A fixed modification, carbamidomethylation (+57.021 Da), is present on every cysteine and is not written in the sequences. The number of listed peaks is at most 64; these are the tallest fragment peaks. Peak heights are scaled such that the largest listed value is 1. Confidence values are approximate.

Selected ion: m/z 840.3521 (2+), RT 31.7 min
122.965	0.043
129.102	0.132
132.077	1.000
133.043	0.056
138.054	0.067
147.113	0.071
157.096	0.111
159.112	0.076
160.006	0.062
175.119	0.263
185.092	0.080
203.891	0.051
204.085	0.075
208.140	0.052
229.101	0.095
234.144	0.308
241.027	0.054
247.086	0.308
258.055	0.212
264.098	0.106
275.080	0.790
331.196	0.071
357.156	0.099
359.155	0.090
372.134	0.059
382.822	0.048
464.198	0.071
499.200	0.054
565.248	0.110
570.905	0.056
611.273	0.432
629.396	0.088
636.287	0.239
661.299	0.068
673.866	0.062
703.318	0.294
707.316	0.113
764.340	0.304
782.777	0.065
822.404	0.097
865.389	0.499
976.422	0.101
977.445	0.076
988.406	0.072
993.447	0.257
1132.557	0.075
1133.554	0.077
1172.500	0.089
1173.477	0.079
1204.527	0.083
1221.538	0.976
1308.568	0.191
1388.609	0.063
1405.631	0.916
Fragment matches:
  129.10 y1-H2O
  133.04 immonium C(cam)
  147.11 y1
  157.10 internal-PS-CO
  185.09 internal-PS
  229.10 internal-PM
  234.14 y2
  247.09 a2
  258.06 b2-NH3
  275.08 b2
  357.16 internal-PMQ
  359.16 internal-AATD
  372.13 b3
  464.20 y4
  565.25 y5
  611.27 y12²⁺
  636.29 y6
  703.32 y14²⁺
  707.32 y7
  764.34 y8
  865.39 y9
  976.42 y10-NH3
  993.45 y10
  1204.53 y12-NH3
  1221.54 y12
  1308.57 y13
  1388.61 y14-NH3
  1405.63 y14
Shortlist:
#1 NCPSPMQTGAATDDSK - confident
Modifications: only the fixed ones; Precursor mass error: -1.8 ppm; Explained intensity: 71%; Cleavages seen: 12 of 15; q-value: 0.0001; From protein: ELAV-like protein 4 (Elavl4, Q61701); Protein's organism: Mus musculus; Order not shown by the fragments: N1-C2, P5-M6

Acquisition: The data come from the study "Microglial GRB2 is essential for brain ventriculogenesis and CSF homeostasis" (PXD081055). Sample from Mus musculus. Recorded for this sample: material: whole brain; genotype: wild type (Grb2 fl/fl control). The sample was digested using trypsin. The spectra come from Q Exactive Plus, and fragmentation was by HCD.